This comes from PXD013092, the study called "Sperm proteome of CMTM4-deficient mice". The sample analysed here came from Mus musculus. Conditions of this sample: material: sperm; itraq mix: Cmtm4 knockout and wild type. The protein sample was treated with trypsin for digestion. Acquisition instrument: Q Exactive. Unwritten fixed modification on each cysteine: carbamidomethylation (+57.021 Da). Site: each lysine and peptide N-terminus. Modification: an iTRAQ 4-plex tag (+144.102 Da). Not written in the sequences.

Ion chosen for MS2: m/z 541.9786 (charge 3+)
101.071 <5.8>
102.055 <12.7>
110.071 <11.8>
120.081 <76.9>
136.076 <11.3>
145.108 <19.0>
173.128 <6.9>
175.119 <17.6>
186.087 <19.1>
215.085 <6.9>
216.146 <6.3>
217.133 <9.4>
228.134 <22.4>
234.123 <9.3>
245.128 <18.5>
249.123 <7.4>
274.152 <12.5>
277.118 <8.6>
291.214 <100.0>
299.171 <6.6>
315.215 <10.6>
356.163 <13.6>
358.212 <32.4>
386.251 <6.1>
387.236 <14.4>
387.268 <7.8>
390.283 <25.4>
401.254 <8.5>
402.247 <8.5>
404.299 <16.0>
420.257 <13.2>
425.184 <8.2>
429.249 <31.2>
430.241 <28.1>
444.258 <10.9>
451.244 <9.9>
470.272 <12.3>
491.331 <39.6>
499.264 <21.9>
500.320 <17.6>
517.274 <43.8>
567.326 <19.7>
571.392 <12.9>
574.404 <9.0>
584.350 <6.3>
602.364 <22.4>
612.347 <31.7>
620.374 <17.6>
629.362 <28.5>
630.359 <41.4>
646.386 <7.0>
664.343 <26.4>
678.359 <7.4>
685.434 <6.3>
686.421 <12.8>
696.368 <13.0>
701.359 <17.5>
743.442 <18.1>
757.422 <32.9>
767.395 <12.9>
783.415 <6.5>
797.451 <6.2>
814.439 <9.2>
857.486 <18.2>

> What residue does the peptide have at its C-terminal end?
Lysine, K.

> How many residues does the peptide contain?
12 amino acid residues.

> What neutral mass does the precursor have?
First m/z − 1.00728, then × 3: 1622.914 Da.

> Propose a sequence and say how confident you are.
AVDSLLNFETVK
Certainty: high
Close rivals: none found

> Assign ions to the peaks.
imm. E at 102.055; imm. F at 120.081; intact tag at 145.108; b1 at 216.146; LN internal at 228.134; FE-CO internal at 249.123; FE internal at 277.118; y1 at 291.214; b2 at 315.215; y2 at 390.283; a3 at 402.247; b3 at 430.241; y3 at 491.331; b4-H2O at 499.264; b4 at 517.274; y4-H2O at 602.364; b5-H2O at 612.347; y4 at 620.374; b5 at 630.359; b6 at 743.442; b7 at 857.486